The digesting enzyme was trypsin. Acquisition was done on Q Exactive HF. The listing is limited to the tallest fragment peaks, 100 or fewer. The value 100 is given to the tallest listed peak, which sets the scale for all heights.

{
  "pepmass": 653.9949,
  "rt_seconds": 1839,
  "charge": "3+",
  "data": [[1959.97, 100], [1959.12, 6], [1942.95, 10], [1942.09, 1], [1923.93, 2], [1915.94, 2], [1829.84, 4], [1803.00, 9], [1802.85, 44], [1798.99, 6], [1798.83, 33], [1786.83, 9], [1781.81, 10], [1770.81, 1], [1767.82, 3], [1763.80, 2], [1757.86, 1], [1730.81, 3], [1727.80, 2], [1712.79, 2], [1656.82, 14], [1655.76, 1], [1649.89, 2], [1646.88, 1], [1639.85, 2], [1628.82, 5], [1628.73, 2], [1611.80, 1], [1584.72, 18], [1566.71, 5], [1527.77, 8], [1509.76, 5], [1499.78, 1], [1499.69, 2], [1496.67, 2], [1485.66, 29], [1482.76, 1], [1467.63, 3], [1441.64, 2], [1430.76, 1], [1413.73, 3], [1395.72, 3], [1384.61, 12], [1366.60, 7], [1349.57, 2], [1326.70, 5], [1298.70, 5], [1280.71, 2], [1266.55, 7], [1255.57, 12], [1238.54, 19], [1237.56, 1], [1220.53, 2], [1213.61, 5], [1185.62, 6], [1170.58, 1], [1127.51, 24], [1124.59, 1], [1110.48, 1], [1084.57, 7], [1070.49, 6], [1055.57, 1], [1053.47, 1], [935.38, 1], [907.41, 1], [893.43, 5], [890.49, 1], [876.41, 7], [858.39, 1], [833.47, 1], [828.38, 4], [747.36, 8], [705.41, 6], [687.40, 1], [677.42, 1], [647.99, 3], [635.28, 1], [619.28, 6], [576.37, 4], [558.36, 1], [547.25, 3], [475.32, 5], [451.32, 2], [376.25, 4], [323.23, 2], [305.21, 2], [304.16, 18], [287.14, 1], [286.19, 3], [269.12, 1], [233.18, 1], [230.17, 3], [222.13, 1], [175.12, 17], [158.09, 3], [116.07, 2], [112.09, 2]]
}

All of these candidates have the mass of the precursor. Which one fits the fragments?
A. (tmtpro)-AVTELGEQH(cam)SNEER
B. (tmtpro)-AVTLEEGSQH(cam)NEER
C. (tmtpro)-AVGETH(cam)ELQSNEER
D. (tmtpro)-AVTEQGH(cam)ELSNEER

D, peptide (tmtpro)-AVTEQGH(cam)ELSNEER.

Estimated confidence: strong, 90%
Peak identities:
Imm-R-NH3 112.09
y1-NH3 158.09
y1 175.12
y2-NH3 287.14
y2 304.16
tag ion 305.21
b1 376.25
b2 475.32
y4 547.25
b3-H2O 558.36
b3 576.37
y10-H2O^2+ 619.28
precursor-H2O^3+ 647.99
a4 677.42
b4-H2O 687.40
b4 705.41
y6 747.36
b5 833.47
y7-H2O 858.39
y7 876.41
b6 890.49
b13^2+ 893.43
y8-NH3 1053.47
y8 1070.49
b7 1084.57
y9-NH3 1110.48
y9 1127.51
a8 1185.62
b8 1213.61
y10-H2O 1237.56
y10-NH3 1238.54
y10 1255.57
a9 1298.70
b9 1326.70
y11-H2O 1366.60
y11 1384.61
b10-H2O 1395.72
b10 1413.73
y12-H2O 1467.63
y12 1485.66
a11 1499.78
b11-H2O 1509.76
b11 1527.77
y13-H2O 1566.71
y13 1584.72
a12 1628.82
b12 1656.82
precursor 1959.97